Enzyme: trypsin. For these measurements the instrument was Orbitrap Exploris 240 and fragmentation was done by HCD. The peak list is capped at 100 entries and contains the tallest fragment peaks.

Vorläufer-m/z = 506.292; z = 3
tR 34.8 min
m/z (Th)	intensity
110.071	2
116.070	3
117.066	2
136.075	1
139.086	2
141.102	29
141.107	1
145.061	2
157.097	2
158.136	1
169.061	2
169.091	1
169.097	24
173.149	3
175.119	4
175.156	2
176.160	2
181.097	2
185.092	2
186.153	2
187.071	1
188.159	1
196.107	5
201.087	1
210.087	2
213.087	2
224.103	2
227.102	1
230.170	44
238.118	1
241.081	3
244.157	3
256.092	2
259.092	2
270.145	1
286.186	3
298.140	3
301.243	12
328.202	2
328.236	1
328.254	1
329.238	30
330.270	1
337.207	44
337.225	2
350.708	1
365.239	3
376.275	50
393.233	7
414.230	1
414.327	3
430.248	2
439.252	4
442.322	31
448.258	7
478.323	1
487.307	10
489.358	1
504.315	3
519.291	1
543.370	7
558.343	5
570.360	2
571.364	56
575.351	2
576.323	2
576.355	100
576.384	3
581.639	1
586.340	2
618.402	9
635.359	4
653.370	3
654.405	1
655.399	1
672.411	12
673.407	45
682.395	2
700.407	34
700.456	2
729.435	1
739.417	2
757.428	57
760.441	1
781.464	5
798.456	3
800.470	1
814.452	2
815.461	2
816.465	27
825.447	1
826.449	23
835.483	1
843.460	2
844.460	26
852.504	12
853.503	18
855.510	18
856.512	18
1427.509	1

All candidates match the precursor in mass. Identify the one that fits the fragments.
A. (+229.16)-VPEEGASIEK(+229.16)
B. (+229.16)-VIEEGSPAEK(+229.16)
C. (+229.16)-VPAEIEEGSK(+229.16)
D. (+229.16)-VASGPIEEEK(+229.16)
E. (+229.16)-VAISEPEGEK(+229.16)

(+229.16)-VIEEGSPAEK(+229.16), labeled B. How many b and y ions match? 3 for A, 11 for B, 2 for C, 3 for D and 3 for E.

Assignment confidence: very high
Annotation: [(576.355, "y3"), (757.428, "b5"), (571.364, "b3"), (376.275, "y1"), (673.407, "y4"), (230.170, "cleaved tag"), (337.207, "y4++"), (700.407, "b4"), (442.322, "b2"), (329.238, "b1"), (141.102, "int. PA-CO"), (816.465, "a6"), (844.460, "b6"), (169.097, "int. PA"), (826.449, "b6-H2O"), (672.411, "a4"), (301.243, "a1"), (487.307, "y2-H2O"), (543.370, "a3"), (558.343, "y3-H2O"), (298.140, "int. PAE"), (241.081, "int. EE-H2O"), (414.327, "a2"), (244.157, "y2-H2O++"), (185.092, "int. SP"), (169.061, "int. EG-H2O"), (328.202, "y4-H2O++"), (145.061, "int. GS"), (259.092, "int. EE"), (682.395, "b4-H2O"), (739.417, "b5-H2O"), (117.066, "int. GS-CO"), (157.097, "int. SP-CO"), (655.399, "y4-H2O"), (729.435, "a5"), (187.071, "int. EG"), (760.441, "y5"), (201.087, "int. AE")]